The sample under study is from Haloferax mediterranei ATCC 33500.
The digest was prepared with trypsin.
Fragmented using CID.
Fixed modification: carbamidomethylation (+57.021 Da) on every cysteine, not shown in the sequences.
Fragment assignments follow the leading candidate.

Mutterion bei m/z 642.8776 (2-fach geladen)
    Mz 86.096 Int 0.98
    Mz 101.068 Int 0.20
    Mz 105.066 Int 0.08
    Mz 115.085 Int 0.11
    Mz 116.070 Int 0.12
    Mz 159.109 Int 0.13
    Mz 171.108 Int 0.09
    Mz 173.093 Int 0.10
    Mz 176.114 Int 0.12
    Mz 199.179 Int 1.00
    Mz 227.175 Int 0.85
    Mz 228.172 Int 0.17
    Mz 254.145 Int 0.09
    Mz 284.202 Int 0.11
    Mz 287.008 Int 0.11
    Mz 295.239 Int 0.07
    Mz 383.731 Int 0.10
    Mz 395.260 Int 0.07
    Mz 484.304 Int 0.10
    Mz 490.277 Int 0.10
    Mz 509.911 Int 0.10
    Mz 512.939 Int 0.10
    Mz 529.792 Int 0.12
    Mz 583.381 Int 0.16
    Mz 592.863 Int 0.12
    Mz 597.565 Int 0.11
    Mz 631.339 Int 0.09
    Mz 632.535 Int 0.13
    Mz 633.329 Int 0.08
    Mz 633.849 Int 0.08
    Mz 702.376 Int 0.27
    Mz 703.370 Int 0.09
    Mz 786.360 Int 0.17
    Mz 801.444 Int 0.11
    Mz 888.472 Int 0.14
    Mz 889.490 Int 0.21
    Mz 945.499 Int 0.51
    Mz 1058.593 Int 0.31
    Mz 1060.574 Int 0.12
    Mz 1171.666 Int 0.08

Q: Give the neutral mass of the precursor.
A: From (m/z − 1.00728) × 2 we get 1283.741 Da.

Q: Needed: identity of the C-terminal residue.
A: R, arginine.

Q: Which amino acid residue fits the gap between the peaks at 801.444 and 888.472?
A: Observed 87.028, residue mass 87.032, matched to serine (S).

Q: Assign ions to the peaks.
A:
631.339	y5
702.376	y6
801.444	y7
888.472	y8
945.499	y9
529.792	y10^2
1171.666	y11
227.175	b2
583.381	b6
199.179	a2
86.096	imm(L/I)

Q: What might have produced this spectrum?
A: ILLGSVAEEVVR (firm, 99%)

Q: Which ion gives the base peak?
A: Peak m/z 199.179 -> a2: the first 2 residues (IL), charge 1+, minus CO.

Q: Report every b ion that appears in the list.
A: b2 and b6.